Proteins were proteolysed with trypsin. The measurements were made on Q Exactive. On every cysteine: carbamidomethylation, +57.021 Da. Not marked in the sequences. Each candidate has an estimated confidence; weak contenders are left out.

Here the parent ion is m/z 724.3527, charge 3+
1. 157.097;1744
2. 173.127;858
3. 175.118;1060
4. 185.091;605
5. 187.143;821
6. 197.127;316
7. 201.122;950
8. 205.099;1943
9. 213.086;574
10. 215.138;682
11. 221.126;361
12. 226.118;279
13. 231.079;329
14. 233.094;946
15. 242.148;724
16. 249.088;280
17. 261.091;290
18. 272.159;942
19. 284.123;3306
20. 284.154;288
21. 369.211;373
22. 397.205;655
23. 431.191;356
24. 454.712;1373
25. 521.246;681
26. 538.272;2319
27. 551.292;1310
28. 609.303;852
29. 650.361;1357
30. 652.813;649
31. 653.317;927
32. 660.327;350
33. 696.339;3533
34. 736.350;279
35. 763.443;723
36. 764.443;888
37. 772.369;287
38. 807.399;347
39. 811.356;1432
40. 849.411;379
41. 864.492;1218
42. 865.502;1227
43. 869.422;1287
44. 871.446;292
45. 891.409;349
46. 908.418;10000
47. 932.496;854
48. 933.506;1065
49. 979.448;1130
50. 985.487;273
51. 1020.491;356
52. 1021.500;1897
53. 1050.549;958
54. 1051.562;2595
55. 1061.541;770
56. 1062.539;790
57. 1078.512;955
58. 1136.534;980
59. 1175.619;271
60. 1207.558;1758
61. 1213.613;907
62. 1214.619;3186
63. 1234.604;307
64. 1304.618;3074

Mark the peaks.
175.118 -> y1, 538.272 -> y4, 609.303 -> y5, 696.339 -> y6, 908.418 -> y8, 454.712 -> y8^2, 1021.500 -> y9, 1136.534 -> y10, 1207.558 -> y11, 1304.618 -> y12, 652.813 -> y12^2, 201.122 -> b2, 521.246 -> y4-NH3, 431.191 -> b4-H2O, 849.411 -> b8-H2O, 173.127 -> a2, 185.091 -> int(PD-CO), 187.143 -> int(LT-CO), 197.127 -> int(LT-H2O), 213.086 -> int(PD), 215.138 -> int(LT), 231.079 -> int(M[Oxidation]T-H2O), 249.088 -> int(M[Oxidation]T), 272.159 -> int(GLT), 284.123 -> int(PAD), 369.211 -> int(GLTP), 397.205 -> int(PADL), 653.317 -> y12^2+i

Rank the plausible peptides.
SLM[Oxidation]TFGLTPADLPDSAPHER (confidence 99%)
Likely co-fragmented peptide: TMYGETLVTGFAR, 2+, precursor 723.36. Ions: 233.094 -> b2, 551.292 -> y5, 650.361 -> y6, 763.443 -> y7, 864.492 -> y8, 1050.549 -> y10, 1213.613 -> y11